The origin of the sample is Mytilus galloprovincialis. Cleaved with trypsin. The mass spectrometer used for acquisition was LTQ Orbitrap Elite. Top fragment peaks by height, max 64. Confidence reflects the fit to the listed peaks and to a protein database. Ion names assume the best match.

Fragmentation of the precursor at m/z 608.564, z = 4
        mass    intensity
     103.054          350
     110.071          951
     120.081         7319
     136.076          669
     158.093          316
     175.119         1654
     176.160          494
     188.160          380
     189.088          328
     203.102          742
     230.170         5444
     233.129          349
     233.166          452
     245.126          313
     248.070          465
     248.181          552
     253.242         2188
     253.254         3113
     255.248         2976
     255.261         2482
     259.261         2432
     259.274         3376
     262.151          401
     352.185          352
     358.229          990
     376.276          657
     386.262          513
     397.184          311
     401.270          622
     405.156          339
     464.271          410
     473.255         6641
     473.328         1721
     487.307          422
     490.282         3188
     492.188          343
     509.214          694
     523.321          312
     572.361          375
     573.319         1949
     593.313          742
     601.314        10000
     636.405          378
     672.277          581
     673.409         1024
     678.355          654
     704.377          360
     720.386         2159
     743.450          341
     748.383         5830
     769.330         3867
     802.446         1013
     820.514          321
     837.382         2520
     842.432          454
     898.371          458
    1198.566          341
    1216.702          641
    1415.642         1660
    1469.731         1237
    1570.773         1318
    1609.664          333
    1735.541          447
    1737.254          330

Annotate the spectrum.
601.314 [b3+] | 120.081 [Imm-F] | 473.255 [b2+] | 748.383 [b4+] | 230.170 [tag ion] | 769.330 [y6+] | 720.386 [a4+] | 573.319 [a3+] | 175.119 [y1+] | 1570.773 [y11+] | 1469.731 [y10+] | 673.409 [TDVK[TMT6plex] internal] | 358.229 [b1+] | 509.214 [y4+] | 136.076 [Imm-Y] | 672.277 [y5+] | 248.070 [SC[Carbamidomethyl] internal] | 898.371 [y7+] | 842.432 [y12++] | 487.307 [K[TMT6plex]E internal] | 262.151 [y2+] | 572.361 [DVK[TMT6plex] internal] | 492.188 [y4-NH3+] | 405.156 [y3-NH3+] | 158.093 [y1-NH3+] | 245.126 [y2-NH3+]

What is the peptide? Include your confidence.
[TMT6plex]-QDQFITDVK[TMT6plex]EPYSC[Carbamidomethyl]SR
Match confidence: 99%